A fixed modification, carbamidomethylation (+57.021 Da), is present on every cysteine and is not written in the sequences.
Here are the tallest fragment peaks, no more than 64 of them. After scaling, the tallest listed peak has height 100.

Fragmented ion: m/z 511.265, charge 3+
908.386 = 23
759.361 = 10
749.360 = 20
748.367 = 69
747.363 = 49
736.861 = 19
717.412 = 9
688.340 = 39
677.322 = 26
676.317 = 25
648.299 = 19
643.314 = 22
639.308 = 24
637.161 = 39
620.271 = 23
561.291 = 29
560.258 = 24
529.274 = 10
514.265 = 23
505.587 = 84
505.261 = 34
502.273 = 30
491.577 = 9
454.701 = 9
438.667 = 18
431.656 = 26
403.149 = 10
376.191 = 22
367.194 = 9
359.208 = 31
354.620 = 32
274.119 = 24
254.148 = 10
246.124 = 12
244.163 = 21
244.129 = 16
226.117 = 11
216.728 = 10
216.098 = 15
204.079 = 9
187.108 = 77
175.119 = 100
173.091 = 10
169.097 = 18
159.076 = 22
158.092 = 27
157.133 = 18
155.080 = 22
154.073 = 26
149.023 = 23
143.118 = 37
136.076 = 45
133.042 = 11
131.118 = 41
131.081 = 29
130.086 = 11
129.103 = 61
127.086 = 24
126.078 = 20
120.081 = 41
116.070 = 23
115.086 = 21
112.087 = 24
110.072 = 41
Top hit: RGEVSNLRDLCGR
Probability correct: 0.99
Modifications: only the fixed ones; Elemental formula: C60H106N24O21S; Calculated mass: 1530.7685 Da; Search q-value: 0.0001; Precursor neutral mass: 1530.773 Da
Peak labels: 175.119: y1; 505.587: p-NH3 3+; 688.340: y12 2+; 505.261: y4; 158.092: y1-NH3; 112.087: imm(R-NH3); 514.265: b9 2+; 620.271: y5; 643.314: b6; 133.042: imm(C(cam)); 529.274: b5; 759.361: y6-NH3

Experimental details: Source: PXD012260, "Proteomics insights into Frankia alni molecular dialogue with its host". Sample organism: Frankia alni ACN14a. Conditions of this sample: strain: ACN14a. Digestion protease: trypsin. Measurements were performed with Q Exactive as the instrument.